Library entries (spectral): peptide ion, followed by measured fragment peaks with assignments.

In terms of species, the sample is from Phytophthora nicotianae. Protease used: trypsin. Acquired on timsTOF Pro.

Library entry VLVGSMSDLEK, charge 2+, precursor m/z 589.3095
213.16  158 <b_2>
312.22  218
357.23  175
358.16  299 <int(DLE)>
383.26  359
407.27  121
429.29  204
439.28  166
444.20  199
478.15  308
505.27  221
531.28  243
532.22  138
540.78  323
573.30  226
577.24  369
579.23  254
591.29  414 <y_5>
644.32  219
662.32  270
670.31  158
690.32  236
702.28  238
720.28  295
721.30  120
722.34  536 <y_6>
723.35  848
740.30  264
784.33  236
801.35  459
809.38  1687 <y_7>
813.41  126
848.38  337 <y_8-H2O>
866.40  8628 <y_8>
868.72  170
872.39  148
901.54  100
944.52  181
954.38  107
965.47  10000 <y_9>
972.95  188
995.52  314
1078.56  360 <y_10>
1079.55  1915
1127.72  282
1178.67  335
Estimated probability: 0.99

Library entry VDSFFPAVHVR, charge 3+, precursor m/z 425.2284
198.12  105
207.12  138
220.13  169
274.12  102
291.17  167 <y_5^2+>
315.15  152
322.15  151
332.13  412
340.71  218
364.18  149
380.72  106
405.23  294
411.25  976 <y_3>
450.19  134
478.76  128
489.31  109
497.20  138
510.33  508
511.32  330
544.35  128
564.33  172 <y_5-NH3>
581.36  1937 <y_5>
582.35  159
586.27  139
589.37  184
602.35  350
617.32  163
618.30  125
661.38  521 <y_6-NH3>
664.42  135
665.30  125
678.41  10000 <y_6>
694.42  504
703.39  414
711.46  264
809.45  163
825.47  2338 <y_7>
829.46  110
849.40  154
854.43  102
972.55  317 <y_8>
983.46  127
Estimated probability: 0.99

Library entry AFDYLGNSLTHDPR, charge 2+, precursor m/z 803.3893
272.17  895 <y_2>
497.20  198 <b_4>
524.26  112 <y_4>
610.29  228 <b_5>
625.31  304 <y_5>
677.97  215
721.96  646
738.40  109 <y_6>
825.41  276 <y_7>
939.47  252 <y_8>
996.50  979 <y_9>
1001.49  102
1109.57  289 <y_10>
1272.63  236 <y_11>
1334.61  1140 <b_12>
1387.67  239 <y_12>
1587.76  212
1588.77  763
1605.77  10000 <p>
Estimated probability: 0.99

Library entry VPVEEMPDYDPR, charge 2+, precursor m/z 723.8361
244.11  102
273.18  103
358.17  119
397.25  147
405.17  112
542.22  103
545.89  105
557.68  100
586.26  101 <int(PVEEM)>
613.37  118
637.29  124
685.33  550 <b_6>
687.34  159
692.85  192
705.79  188
727.52  125
762.34  745 <y_6>
770.33  105
893.38  470 <y_7>
950.49  182
975.45  300
992.45  174
1022.43  191 <y_8>
1076.42  244
1152.48  203
1174.52  102
1175.49  1086 <b_10>
1203.58  169
1250.54  116 <y_10>
1347.59  915 <y_11>
1414.56  218
1428.68  319
1431.62  172
1446.66  10000 <p>
1448.66  1331
Estimated probability: 0.99